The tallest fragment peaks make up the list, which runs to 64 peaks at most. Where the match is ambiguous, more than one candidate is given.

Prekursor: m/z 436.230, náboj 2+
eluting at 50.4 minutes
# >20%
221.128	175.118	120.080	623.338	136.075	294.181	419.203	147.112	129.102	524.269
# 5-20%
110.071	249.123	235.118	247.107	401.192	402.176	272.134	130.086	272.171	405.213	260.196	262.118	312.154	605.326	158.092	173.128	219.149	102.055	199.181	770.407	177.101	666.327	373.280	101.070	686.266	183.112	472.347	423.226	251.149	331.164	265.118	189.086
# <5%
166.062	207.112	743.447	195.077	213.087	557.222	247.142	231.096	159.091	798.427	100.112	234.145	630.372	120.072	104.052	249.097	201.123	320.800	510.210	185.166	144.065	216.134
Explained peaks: y1+ +K (147.112) | y2+ +F (294.181) | y3+ +E (423.226) | y4+ +T (524.269) | y5+ +V (623.338) | y6+ +F (770.407) | b2+ +TF (249.123) | y1-H2O+ (129.102) | y1-NH3+ (130.086) | y3-H2O+ (405.213) | y5-H2O+ (605.326) | a2+ (221.128) | int(VT-CO) (173.128) | int(VT-H2O) (183.112) | int(VT) (201.123) | int(TE-H2O) (213.087) | int(FV-CO) (219.149) | int(TE) (231.096) | int(FV) (247.142) | imm. E (102.055) | imm. F (120.080)
First choice: TFVTEFK 0.99
Elemental formula: C42H62N8O12; Theoretical neutral mass: 870.4487 Da; Backbone bonds with an ion: 6 of 6; Observed mass: 870.445 Da

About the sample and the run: Taxon: Homo sapiens. Sample conditions: material: retinal pigment epithelium, organelle-enriched fraction; clinical group: no AMD (Minnesota Grading System stage 1). The peptides come from proteins digested with trypsin. Note that the instrument was Orbitrap Fusion Lumos.